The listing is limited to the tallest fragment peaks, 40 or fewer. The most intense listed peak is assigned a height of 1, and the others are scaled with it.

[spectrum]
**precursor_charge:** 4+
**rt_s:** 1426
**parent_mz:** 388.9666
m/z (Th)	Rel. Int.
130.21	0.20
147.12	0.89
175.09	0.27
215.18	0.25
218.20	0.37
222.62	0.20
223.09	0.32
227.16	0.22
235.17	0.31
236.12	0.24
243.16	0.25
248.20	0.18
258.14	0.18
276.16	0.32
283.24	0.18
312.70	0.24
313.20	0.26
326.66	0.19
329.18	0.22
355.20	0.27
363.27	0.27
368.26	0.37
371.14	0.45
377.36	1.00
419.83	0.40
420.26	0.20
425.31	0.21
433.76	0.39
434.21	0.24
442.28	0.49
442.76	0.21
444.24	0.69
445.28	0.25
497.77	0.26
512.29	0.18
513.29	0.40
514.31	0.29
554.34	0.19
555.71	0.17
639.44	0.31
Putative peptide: RREPITLQDPEAK
Certainty: 0.99
Close rivals: none close
Modifications: none
Formula: C66H113N21O22
Calculated monoisotopic mass: 1551.8369 Da
Precursor mass error: +0.3 ppm
Matched intensity: 45%
Bond coverage: 9 of 12
Observed mass: 1551.837 Da
Order taken from the database: P4-I5, P10-E11
Annotation: 147.12 [y1 +K], 218.20 [y2 +A], 444.24 [y4 +PE], 222.62 [y4++], 313.20 [b2 +RR], 442.28 [b3 +E], 326.66 [b5++ +PI], 377.36 [b6++ +T], 433.76 [b7++ +L], 497.77 [b8++ +Q], 329.18 [y3-H2O], 368.26 [b6-H2O++], 445.28 [y4 isotope]

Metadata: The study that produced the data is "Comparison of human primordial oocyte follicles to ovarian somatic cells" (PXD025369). The sample under study is from Homo sapiens. Experimental condition: clinical group: ovarian surgery patients. Proteins were digested with trypsin. The instrument was Orbitrap Eclipse, and the fragmentation method was HCD. Fragment masses are of low resolution, good to about 0.5 m/z.